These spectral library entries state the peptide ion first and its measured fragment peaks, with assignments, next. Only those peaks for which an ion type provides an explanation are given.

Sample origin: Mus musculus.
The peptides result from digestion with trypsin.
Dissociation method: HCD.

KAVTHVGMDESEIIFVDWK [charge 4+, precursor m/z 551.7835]
102.055 54 E immonium
110.071 13 H immonium
120.081 80 F immonium
129.102 46 y1-H2O
130.086 12 y1-NH3
147.113 27 y1
159.092 21 W immonium
199.071 12 internal ES-H2O
217.082 15 internal ES
219.149 16 internal FV-CO
233.165 21 internal IF-CO
239.113 7 internal TH
245.076 7 internal DE
247.144 7 internal FV
261.160 14 internal IF
316.165 7 y2-NH3
333.192 72 y2
362.171 19 internal FVD
448.219 31 y3
470.239 30 b9++
526.248 6 b10-NH3++
534.761 30 b10++
537.314 9 b5
547.287 37 y4
569.271 44 b11-H2O++
578.276 33 b11++
633.792 35 b12-H2O++
636.382 16 b6
642.798 72 b12++
694.355 100 y5
699.340 15 b13++
807.439 46 y6
824.444 6 b8
920.524 6 y7
939.471 7 b9
1068.516 9 b10
1137.535 8 b11-H2O
1155.542 7 b11
1284.589 27 b12
ID confidence: 0.99